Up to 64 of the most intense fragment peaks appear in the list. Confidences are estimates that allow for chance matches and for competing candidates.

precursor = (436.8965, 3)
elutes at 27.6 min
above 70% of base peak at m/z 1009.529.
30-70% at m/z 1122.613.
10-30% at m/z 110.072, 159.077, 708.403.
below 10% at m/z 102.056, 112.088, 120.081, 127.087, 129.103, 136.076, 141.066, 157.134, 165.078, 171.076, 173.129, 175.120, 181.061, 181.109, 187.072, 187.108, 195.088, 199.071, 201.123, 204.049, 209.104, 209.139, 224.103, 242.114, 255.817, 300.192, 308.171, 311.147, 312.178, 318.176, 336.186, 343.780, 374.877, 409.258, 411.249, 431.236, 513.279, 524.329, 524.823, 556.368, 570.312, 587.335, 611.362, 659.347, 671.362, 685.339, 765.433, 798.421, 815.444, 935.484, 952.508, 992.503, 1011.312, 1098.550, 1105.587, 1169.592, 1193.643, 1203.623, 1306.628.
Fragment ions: 175.120 (y1); 431.236 (y3); 587.335 (y4); 815.444 (y6); 952.508 (y7); 1009.529 (y8); 1122.613 (y9); 374.877 (y9+++); 1193.643 (y10); 187.072 (b2); 570.312 (y4-NH3); 685.339 (y5-NH3); 798.421 (y6-NH3); 935.484 (y7-NH3); 992.503 (y8-NH3); 1105.587 (y9-NH3); 159.077 (a2); 195.088 (internal GH); 308.171 (internal IGH); 513.279 (internal LDRQ); 110.072 (H immonium); 112.088 (R-NH3 immonium)
Top hit: DAIGHLDRQQR - 0.99
Chemical formula: C53H89N21O18 | Mass error: -1.4 ppm | Share of listed intensity explained: 67% | Order not shown by the fragments: L6-D7

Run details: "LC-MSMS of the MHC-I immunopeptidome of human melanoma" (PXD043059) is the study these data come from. Taxonomy: Homo sapiens. Experimental condition: extract: MHC class I immunoprecipitated peptides. Was there a digestion step? No, the peptides were measured without protease treatment. Acquired on orbitrap.